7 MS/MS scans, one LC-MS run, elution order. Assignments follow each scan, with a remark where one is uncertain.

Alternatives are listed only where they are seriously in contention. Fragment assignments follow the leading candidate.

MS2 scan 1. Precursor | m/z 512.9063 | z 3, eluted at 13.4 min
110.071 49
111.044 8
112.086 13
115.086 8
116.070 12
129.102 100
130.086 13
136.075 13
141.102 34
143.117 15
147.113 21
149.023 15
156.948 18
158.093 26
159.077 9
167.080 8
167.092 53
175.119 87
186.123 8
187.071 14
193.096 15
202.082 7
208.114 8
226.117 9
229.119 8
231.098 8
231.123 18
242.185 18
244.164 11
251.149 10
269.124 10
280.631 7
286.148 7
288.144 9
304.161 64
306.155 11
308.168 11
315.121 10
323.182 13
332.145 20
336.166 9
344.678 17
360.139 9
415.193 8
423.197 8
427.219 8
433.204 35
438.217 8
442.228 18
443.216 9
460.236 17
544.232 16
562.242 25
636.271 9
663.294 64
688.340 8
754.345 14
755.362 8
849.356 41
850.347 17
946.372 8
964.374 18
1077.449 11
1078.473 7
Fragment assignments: 175.119 (y1 +R) | 304.161 (y2 +E) | 433.204 (y3 +E) | 562.242 (y4 +E) | 663.294 (y5 +T) | 332.145 (y5^2+) | 849.356 (y7 +GE) | 964.374 (y8 +D) | 1077.449 (y9 +L) | 186.123 (b1 +[+57.0215]-K) | 323.182 (b2 +H) | 460.236 (b3 +H) | 688.340 (b5 +LD) | 344.678 (b5^2+) | 158.093 (y1-17) | 286.148 (y2-18) | 415.193 (y3-18) | 544.232 (y4-18) | 946.372 (y8-18) | 306.155 (b2-17) | 442.228 (b3-18) | 443.216 (b3-17) | 336.166 (b5-17^2+) | 159.077 (internal GE-28) | 187.071 (internal GE) | 229.119 (internal LD) | 231.098 (internal ET) | 251.149 (internal HL) | 360.139 (internal ETE) | 423.197 (internal HLDG) | 110.071 (Imm-H) | 112.086 (Imm-R-17)
Sequence: [+57.0215]-KHHLDGETEEER
Chance of being right: 0.70

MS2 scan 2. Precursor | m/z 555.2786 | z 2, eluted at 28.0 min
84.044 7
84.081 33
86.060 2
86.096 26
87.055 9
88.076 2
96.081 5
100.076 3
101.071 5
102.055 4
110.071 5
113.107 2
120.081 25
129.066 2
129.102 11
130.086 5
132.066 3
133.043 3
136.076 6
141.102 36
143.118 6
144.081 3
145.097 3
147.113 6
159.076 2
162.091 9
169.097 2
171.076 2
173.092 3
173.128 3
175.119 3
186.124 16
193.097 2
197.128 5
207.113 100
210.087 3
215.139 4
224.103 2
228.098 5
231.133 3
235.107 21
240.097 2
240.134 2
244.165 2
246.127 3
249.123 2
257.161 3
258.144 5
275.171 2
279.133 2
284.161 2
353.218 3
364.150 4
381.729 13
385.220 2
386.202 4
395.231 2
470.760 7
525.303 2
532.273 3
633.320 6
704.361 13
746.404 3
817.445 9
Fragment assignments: 147.113 (y1 +K) | 275.171 (y2 +Q) | 532.273 (y4 +EQ) | 633.320 (y5 +T) | 746.404 (y6 +L) | 235.107 (b2 +SF) | 364.150 (b3 +E) | 129.102 (y1-18) | 130.086 (y1-17) | 257.161 (y2-18) | 258.144 (y2-17) | 385.220 (y3-18) | 386.202 (y3-17) | 207.113 (a2) | 197.128 (internal LT-18) | 215.139 (internal LT) | 84.044 (Imm-E-18) | 84.081 (Imm-K-17) | 86.096 (Imm-L/I) | 101.071 (Imm-Q) | 102.055 (Imm-E) | 120.081 (Imm-F)
Sequence: SFELTEQQK
Chance of being right: 0.90
Molecular formula: C48H76N12O18; Calculated monoisotopic mass: 1108.5401 Da

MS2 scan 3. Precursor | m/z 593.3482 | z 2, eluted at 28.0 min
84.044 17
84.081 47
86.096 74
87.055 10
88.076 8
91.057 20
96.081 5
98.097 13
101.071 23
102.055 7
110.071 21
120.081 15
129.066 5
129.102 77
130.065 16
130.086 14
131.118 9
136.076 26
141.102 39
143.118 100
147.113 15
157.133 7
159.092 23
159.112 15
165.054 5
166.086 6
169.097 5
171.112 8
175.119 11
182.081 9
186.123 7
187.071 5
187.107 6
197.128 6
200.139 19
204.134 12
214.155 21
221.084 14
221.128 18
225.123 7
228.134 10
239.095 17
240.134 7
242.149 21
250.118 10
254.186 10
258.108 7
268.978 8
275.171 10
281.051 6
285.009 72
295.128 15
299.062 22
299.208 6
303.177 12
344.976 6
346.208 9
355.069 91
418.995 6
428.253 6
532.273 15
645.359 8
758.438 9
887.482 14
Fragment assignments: 147.113 (y1 +K) | 204.134 (y2 +G) | 275.171 (y3 +A) | 346.208 (y4 +A) | 532.273 (y6 +GE) | 645.359 (y7 +I) | 758.438 (y8 +L) | 887.482 (y9 +E) | 171.112 (b1 +[+57.0215]-L) | 299.208 (b2 +K) | 428.253 (b3 +E) | 129.102 (y1-18) | 130.086 (y1-17) | 186.123 (y2-18) | 187.107 (y2-17) | 143.118 (a1) | 258.108 (internal GEA) | 84.044 (Imm-E-18) | 84.081 (Imm-K-17) | 86.096 (Imm-L/I) | 102.055 (Imm-E)
Sequence: [+57.0215]-LKELIGEAAGK
Chance of being right: 0.75

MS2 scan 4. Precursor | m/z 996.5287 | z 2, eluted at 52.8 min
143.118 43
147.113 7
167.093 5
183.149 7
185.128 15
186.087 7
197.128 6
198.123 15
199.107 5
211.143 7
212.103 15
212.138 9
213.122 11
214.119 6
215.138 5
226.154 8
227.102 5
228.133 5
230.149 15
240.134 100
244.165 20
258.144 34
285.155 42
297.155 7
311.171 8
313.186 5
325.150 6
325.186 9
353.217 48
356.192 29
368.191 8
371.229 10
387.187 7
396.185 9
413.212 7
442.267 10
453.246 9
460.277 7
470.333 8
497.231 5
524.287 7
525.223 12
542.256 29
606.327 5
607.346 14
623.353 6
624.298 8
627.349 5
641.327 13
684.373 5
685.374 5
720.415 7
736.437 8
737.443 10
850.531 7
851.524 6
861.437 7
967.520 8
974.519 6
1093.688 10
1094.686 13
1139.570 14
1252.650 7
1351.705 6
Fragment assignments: 147.113 (y1 +K) | 460.277 (y4 +ALE) | 607.346 (y5 +F) | 967.520 (y9) | 1252.650 (y12 +IGD) | 1351.705 (y13 +V) | 285.155 (b2 +[+57.0215]-LN) | 356.192 (b3 +A) | 413.212 (b4 +G) | 542.256 (b5 +E) | 641.327 (b6 +V) | 1139.570 (b12) | 258.144 (y2-18) | 371.229 (y3-18) | 442.267 (y4-18) | 396.185 (b4-17) | 525.223 (b5-17) | 624.298 (b6-17) | 143.118 (a1)
Sequence: [+57.0215]-LNAGEVVIGDGGFVFALEK
Chance of being right: 0.70

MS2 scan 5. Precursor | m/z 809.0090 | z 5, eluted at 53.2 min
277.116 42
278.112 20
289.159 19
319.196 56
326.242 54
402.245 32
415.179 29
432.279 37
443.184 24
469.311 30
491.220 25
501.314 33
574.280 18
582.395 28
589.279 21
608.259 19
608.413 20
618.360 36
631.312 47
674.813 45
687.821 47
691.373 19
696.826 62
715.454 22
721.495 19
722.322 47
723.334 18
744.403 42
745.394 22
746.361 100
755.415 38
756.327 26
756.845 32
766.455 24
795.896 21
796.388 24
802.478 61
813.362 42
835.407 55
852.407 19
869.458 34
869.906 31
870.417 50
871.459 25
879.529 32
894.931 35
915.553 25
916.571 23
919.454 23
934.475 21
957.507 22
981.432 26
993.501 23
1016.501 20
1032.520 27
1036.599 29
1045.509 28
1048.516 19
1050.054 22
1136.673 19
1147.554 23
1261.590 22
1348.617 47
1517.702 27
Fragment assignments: 319.196 (y3 +ATK) | 432.279 (y4 +L) | 618.360 (y5 +W) | 755.415 (y6 +H) | 869.458 (y7 +N) | 1032.520 (y8 +Y) | 1147.554 (y9 +D) | 574.280 (y9^2+) | 1261.590 (y10 +N) | 1348.617 (y11 +S) | 674.813 (y11^2+) | 813.362 (y13^2+ +NY) | 869.906 (y14^2+ +L) | 919.454 (y15^2+ +V) | 415.179 (b3 +[+57.0215]-DEL) | 326.242 (internal LLV)
Sequence: [+57.0215]-DELGLNKYMESDGIKVAGLLVLNYSNDYNHWLATK
Chance of being right: 0.35

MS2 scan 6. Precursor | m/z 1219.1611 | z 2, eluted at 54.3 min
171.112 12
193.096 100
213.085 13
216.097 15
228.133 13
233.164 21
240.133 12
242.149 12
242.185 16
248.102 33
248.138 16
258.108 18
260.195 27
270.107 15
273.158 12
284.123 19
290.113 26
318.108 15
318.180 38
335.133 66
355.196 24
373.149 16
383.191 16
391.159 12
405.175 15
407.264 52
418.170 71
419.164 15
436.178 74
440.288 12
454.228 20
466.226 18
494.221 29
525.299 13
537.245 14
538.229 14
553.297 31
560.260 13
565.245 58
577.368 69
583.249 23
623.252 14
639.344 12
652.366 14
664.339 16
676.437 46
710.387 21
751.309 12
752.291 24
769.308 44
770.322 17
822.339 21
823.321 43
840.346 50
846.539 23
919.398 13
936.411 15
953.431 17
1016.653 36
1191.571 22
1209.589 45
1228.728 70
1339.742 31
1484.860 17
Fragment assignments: 260.195 (y2 +LK) | 407.264 (y3 +F) | 577.368 (y5 +GI) | 676.437 (y6 +V) | 846.539 (y8 +AV) | 1016.653 (y10 +GI) | 1228.728 (y12 +PD) | 1484.860 (y14 +KQ) | 335.133 (b2 +[+57.0215]-YN) | 436.178 (b3 +T) | 583.249 (b4 +F) | 769.308 (b6 +GE) | 840.346 (b7 +A) | 953.431 (b8 +L) | 1209.589 (b10 +KQ) | 242.185 (y2-18) | 1339.742 (y13-17) | 318.108 (b2-17) | 418.170 (b3-18) | 565.245 (b4-18) | 623.252 (b5-17) | 751.309 (b6-18) | 752.291 (b6-17) | 822.339 (b7-18) | 823.321 (b7-17) | 936.411 (b8-17) | 1191.571 (b10-18) | 193.096 (a1) | 171.112 (internal GI) | 213.085 (internal PD) | 216.097 (internal NT) | 242.149 (internal GIA) | 258.108 (internal GEA) | 270.107 (internal PDG) | 318.180 (internal GIF) | 383.191 (internal PDGI) | 405.175 (internal FGEA) | 454.228 (internal PDGIA) | 553.297 (internal PDGIAV)
Sequence: [+57.0215]-YNTFGEALKQPDGIAVVGIFLK
Chance of being right: 0.65

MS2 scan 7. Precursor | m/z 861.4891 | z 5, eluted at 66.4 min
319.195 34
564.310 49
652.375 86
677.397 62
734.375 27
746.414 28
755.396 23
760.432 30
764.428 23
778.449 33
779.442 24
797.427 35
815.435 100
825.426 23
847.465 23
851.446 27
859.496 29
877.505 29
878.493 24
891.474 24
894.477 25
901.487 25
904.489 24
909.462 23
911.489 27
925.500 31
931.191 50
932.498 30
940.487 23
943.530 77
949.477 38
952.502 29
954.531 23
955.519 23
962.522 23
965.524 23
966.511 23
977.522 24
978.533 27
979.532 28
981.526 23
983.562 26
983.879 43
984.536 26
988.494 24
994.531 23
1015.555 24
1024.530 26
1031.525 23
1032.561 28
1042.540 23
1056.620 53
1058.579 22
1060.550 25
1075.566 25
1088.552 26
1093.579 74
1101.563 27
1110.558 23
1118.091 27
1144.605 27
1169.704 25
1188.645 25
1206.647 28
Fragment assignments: 319.195 (y3 +TAK) | 652.375 (y6 +PHV) | 815.435 (y7 +Y) | 943.530 (y8 +K) | 1056.620 (y9 +L) | 1169.704 (y10 +L) | 954.531 (y26^3+) | 983.562 (y27^3+ +S) | 1032.561 (y28^3+ +F) | 564.310 (b5) | 677.397 (b6 +I) | 778.449 (b7 +T) | 877.505 (b8 +V) | 1093.579 (b10 +TD) | 1206.647 (b11 +L) | 797.427 (y7-18) | 760.432 (b7-18) | 859.496 (b8-18) | 1075.566 (b10-18) | 1188.645 (b11-18)
Sequence: LEHLAITVTDLFSAGTETTSTTLRYAILLLLKYPHVTAK as its M+2 isotope
Chance of being right: 0.65
Other candidates: LEHLAITVTDLFSAGTETTSTTLRYALLLLLKYPHVTAK as its M+2 isotope, probability 0.20
The sequence fits with Ile and with Leu.

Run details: Experimental condition: genotype: wild type. Enzymatic digestion was performed using trypsin. MS/MS fragmentation: HCD.